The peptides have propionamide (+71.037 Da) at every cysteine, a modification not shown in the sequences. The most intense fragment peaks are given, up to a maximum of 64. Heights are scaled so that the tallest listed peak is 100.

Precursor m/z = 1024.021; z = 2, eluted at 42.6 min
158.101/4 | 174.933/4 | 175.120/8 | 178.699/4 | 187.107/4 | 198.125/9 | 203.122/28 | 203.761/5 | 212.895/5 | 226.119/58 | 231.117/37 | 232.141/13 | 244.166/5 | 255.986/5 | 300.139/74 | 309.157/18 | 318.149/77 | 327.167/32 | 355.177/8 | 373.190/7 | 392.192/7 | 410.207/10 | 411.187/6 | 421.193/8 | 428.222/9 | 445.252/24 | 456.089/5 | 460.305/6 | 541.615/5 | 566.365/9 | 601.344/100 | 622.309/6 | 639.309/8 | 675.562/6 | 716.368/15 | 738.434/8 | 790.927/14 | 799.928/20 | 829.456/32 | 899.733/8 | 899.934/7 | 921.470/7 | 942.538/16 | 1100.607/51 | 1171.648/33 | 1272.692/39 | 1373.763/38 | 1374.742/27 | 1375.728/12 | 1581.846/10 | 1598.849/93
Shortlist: {"MVSMPQTTAGTILDGVNVGR": "near certain"}
Molecular formula: C85H147N25O29S2
Monoisotopic mass: 2046.0238 Da
Explained intensity: 77%
Taxon: Homo sapiens
Identified fragments:
- y1, 175.120
- int. VS, 187.107
- int. PQ-CO, 198.125
- a2, 203.122
- int. PQ, 226.119
- b2, 231.117
- y2, 232.141
- b3-H2O, 300.139
- int. PQT-H2O, 309.157
- b3, 318.149
- int. PQT, 327.167
- y4-NH3, 428.222
- y4, 445.252
- y6, 601.344
- y7, 716.368
- y16-H2O 2+, 790.927
- y16 2+, 799.928
- y8, 829.456
- y9, 942.538
- y11, 1100.607
- y12, 1171.648
- y13, 1272.692
- y16, 1598.849

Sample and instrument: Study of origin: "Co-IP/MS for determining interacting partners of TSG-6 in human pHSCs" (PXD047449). The sample is from Homo sapiens. Experimental condition: material: primary hepatic stellate cells; treatment: vehicle (PBS); time: 1 h; extract: anti-His tag co-immunoprecipitation. Digested with trypsin. The measurements used Orbitrap Fusion as the mass spectrometer and HCD for fragmentation.